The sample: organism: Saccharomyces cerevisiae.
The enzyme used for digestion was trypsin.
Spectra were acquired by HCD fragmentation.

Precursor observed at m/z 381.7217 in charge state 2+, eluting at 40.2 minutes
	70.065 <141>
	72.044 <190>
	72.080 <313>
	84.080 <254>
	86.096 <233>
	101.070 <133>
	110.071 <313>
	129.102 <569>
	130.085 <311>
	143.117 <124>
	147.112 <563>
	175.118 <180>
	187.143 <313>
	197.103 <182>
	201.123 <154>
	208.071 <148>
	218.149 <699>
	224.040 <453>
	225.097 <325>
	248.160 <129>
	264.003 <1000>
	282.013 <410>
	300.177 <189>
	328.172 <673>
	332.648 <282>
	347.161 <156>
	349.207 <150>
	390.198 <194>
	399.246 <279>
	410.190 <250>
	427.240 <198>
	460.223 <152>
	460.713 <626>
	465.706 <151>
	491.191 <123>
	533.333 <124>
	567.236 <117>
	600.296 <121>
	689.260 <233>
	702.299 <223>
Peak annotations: imm K-NH3 84.08, imm L/I 86.10, a2 101.07, y1-H2O 129.10, y1-NH3 130.09, y1 147.11, y2 248.16, y3 349.21, y5 533.33
ID: GATAITTK
Confidence: fairly high
Could also be: none in contention
Mods: none
Formula: C32H59N9O12
Calculated mass: 761.4283 Da
Bonds covered: 4 of 7